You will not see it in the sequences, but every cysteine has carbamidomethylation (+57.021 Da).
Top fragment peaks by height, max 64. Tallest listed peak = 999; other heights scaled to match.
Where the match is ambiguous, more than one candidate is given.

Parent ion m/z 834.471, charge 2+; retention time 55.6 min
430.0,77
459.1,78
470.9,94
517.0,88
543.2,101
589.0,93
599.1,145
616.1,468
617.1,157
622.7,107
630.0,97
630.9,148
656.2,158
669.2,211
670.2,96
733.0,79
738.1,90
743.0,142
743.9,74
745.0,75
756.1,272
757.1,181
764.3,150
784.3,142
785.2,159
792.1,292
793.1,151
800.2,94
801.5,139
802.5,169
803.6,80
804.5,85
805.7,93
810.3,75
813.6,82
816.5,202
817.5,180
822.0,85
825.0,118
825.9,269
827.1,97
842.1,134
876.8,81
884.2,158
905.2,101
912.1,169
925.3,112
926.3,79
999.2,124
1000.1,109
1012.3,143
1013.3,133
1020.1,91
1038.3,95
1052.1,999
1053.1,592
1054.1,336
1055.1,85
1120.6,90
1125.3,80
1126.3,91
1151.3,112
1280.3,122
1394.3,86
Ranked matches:
1. SDQVLLQQSPLALQK (almost certain, 99%)
Elemental formula: C73H126N20O24 | Backbone bonds with an ion: 9 of 14 | Precursor neutral mass: 1666.927 Da
Annotation: b4 (430.0), y4 (459.1), b5 (543.2), b6 (656.2), y6 (669.2), y6 iso1 (670.2), y13++ (733.0), y7 (756.1), b7 (784.3), y8 (884.2), b8 (912.1), b9 (999.2), y9 (1012.3), y10 (1125.3), b12 (1280.3)

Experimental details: Proteolysis was carried out with trypsin. Peptide fragmentation: CID. Low-resolution MS/MS; allow 0.5 m/z on fragment masses.